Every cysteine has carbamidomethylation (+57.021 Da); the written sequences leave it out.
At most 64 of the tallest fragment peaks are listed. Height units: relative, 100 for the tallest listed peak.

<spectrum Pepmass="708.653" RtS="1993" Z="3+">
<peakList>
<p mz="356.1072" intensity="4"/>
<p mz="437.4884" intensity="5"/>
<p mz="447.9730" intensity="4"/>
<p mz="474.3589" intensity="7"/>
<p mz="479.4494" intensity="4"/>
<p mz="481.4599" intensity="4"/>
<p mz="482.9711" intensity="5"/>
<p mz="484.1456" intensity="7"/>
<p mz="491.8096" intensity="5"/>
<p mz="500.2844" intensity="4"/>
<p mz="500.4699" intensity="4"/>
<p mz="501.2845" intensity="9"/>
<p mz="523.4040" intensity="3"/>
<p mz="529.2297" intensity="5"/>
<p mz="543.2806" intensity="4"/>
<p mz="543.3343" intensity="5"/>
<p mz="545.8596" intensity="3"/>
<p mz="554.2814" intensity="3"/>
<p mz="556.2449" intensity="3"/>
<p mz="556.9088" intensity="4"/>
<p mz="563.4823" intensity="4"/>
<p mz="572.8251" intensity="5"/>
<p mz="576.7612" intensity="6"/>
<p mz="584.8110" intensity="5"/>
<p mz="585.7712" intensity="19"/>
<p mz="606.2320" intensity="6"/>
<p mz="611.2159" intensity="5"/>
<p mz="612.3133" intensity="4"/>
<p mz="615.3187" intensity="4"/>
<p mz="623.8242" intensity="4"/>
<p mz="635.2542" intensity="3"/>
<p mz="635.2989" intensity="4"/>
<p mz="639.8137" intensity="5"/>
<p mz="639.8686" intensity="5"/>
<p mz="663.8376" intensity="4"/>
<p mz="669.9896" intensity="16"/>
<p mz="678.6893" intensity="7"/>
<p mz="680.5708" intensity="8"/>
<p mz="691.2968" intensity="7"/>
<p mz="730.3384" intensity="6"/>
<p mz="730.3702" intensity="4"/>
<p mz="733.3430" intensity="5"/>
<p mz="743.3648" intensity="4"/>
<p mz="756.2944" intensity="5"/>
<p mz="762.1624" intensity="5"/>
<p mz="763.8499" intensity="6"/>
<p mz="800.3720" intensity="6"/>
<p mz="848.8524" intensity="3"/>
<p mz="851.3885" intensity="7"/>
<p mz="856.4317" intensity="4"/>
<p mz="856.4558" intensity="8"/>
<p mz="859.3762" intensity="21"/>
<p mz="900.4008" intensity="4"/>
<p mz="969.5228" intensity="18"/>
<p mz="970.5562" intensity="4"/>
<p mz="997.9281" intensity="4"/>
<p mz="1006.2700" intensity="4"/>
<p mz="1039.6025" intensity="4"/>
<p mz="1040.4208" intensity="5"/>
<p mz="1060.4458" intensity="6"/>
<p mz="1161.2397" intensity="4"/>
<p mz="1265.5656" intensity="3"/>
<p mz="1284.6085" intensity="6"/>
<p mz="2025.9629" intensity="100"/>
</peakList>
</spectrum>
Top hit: VKAEDEALLS(+79.97)EEDDPIDR
Reliability: firm
Alternatives: none
Mods: phosphorylation on S10
Theoretical neutral mass: 2122.9307 Da
Bond coverage: 9 of 17
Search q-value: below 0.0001
From protein: Neurogenic locus notch homolog protein 2 (NOTCH2, Q04721)
Residues whose order the peaks leave open: V1-E4, E6-A7, S10-E11, P15-R18
Fragment annotation: 500.28 y4 | 529.23 y9-H3PO4 2+ | 543.28 b5 | 585.77 y10-H3PO4 2+ | 615.32 y5 | 691.30 y11 2+ | 730.34 y6 | 743.36 b7 | 763.85 b14-H3PO4 2+ | 848.85 y14 2+ | 856.43 b8 | 859.38 y7 | 969.52 b9 | 1265.57 b11

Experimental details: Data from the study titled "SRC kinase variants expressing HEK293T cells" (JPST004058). Biological source: Homo sapiens. Conditions of this sample: strain: HEK293T; material: cell lysate; extract: TiO2 phosphopeptide enrichment; genotype: GFP only (control). Cleavage enzyme: trypsin.